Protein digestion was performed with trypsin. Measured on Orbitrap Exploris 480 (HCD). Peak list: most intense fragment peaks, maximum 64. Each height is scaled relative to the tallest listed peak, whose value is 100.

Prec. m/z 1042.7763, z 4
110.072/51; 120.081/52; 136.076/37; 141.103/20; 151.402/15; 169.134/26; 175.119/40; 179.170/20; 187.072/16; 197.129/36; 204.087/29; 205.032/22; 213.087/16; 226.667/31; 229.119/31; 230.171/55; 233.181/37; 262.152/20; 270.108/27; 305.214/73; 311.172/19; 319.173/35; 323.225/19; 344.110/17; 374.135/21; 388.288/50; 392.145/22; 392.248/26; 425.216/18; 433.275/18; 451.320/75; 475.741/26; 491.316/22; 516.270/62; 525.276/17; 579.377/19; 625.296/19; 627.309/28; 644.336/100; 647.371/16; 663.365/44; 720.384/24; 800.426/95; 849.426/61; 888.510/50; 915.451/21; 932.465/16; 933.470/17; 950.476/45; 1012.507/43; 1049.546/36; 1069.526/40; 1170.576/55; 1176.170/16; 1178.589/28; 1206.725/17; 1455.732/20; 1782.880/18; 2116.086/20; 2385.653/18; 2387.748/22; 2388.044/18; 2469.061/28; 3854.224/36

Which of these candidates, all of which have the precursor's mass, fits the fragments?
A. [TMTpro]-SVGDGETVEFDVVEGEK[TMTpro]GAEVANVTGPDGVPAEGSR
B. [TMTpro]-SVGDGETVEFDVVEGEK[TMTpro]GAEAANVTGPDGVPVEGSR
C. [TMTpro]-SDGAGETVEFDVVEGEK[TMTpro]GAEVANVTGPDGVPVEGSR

B, namely [TMTpro]-SVGDGETVEFDVVEGEK[TMTpro]GAEAANVTGPDGVPVEGSR. Ion matches (b and y): 12 for A, 18 for B and 11 for C.

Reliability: near certain
What each peak is: {"y6": 644.34, "y8": 800.43, "tag ion": 305.21, "b6": 849.43, "y12": 1170.58, "F immonium": 120.08, "b7": 950.48, "b4": 663.37, "y10": 1012.51, "y1": 175.12, "y11": 1069.53, "VP internal": 197.13, "b8": 1049.55, "y3": 319.17, "VE internal": 229.12, "b9": 1178.59, "y6-NH3": 627.31, "GPD internal": 270.11, "VP-CO internal": 169.13, "b1": 392.25, "b5": 720.38, "EFD internal": 392.15, "b2": 491.32, "EFD-H2O internal": 374.14, "y9": 915.45, "y2": 262.15, "y19": 1782.88, "b7-H2O+i": 933.47, "PD internal": 213.09, "b7-H2O": 932.47, "GE internal": 187.07}